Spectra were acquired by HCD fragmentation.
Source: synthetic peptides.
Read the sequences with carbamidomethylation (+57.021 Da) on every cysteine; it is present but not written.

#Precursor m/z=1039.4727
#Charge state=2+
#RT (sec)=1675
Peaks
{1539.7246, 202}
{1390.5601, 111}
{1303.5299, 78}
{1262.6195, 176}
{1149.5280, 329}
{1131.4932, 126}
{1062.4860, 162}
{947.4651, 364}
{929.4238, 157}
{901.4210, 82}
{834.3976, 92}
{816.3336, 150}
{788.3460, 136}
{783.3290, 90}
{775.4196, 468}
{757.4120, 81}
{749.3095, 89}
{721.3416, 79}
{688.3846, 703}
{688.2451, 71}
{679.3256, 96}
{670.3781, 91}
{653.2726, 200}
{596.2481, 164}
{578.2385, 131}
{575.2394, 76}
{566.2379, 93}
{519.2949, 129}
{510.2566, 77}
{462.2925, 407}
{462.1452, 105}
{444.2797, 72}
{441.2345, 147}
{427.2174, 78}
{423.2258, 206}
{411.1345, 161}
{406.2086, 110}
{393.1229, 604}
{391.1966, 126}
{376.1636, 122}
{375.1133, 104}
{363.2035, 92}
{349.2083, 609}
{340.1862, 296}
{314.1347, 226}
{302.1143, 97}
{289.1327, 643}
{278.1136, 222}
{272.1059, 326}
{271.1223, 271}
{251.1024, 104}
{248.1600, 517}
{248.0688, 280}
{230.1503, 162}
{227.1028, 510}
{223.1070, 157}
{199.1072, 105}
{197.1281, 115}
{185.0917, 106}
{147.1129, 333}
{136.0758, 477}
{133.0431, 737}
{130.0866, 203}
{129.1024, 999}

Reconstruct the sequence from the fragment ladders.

From precursor m/z 1039.4727 and charge 2+, the neutral mass comes to 2076.931 Da.

y ions: C-terminus first, starting mass water plus a proton (19.018):
y1 147.1129: +128.0951 = K
y2 248.1600: +101.0471 = T
y3 349.2083: +101.0483 = T
y4 462.2925: +113.0842 = L/I
y6 688.3846: +226.0921 = a gap consistent with E + P
y7 775.4196: +87.0350 = S
y9 947.4651: +172.0455 = a gap consistent with D + G
y10 1062.4860: +115.0209 = D
y11 1149.5280: +87.0420 = S
y12 1262.6195: +113.0915 = L/I
y? 1539.7246: +277.1051 = a gap consistent with N + Y
Last y ion to MH+: 538.21 = a gap that this step does not resolve

b-ion series, N-terminus onward, starting at 1.007 (a proton):
b2 251.1024: +250.0951 = a gap consistent with S + Y
b3 411.1345: +160.0321 = C(+57.02)
b5 596.2481: +185.1136 = a gap consistent with G + K
b6 653.2726: +57.0245 = G
b7 816.3336: +163.0610 = Y
b8 929.4238: +113.0902 = L/I
b10 1131.4932: +202.0694 = a gap consistent with A + M, or D + S
b12 1303.5299: +172.0367 = a gap consistent with D + G
b13 1390.5601: +87.0302 = S

The complement of y 1539.7246 lies 128.09 from b 411.1345: K
The complement of y 1539.7246 lies 57.03 from b 596.2481: G

These singly charged ions give only part of the sequence: <250.0951>CKGGYLSD<172.0367>S<226.0921>LTTK. L = Leu or Ile.

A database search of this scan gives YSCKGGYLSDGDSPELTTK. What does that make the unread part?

- YS: calculated 250.095, observed 250.0951
- GD: calculated 172.048, observed 172.0367
- PE: calculated 226.095, observed 226.0921
Whole peptide: calculated 2076.931 Da, measured 2076.931.

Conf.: 0.99
Peak assignments: 147.1129 is y1; 248.1600 is y2; 349.2083 is y3; 462.2925 is y4; 688.3846 is y6; 775.4196 is y7; 947.4651 is y9; 1062.4860 is y10; 1149.5280 is y11; 1262.6195 is y12; 1539.7246 is y15; 834.3976 is y16(2+); 251.1024 is b2; 411.1345 is b3; 596.2481 is b5; 653.2726 is b6; 816.3336 is b7; 929.4238 is b8; 1131.4932 is b10; 566.2379 is b10(2+); 1303.5299 is b12; 1390.5601 is b13; 129.1024 is y1-H2O; 130.0866 is y1-NH3; 230.1503 is y2-H2O; 444.2797 is y4-H2O; 670.3781 is y6-H2O; 757.4120 is y7-H2O; 393.1229 is b3-H2O; 578.2385 is b5-H2O; 223.1070 is a2; 901.4210 is a8; 185.0917 is int(SP); 199.1072 is int(PE-CO); 227.1028 is int(PE); 248.0688 is int(SC); 278.1136 is int(GGY); 289.1327 is int(CK); 314.1347 is int(SPE); 340.1862 is int(PEL); 375.1133 is int(SDGD); 376.1636 is int(SCK); 391.1966 is int(GGYL); 406.2086 is int(KGGY); 427.2174 is int(SPEL); 441.2345 is int(PELT); 133.0431 is imm C(cam); 136.0758 is imm Y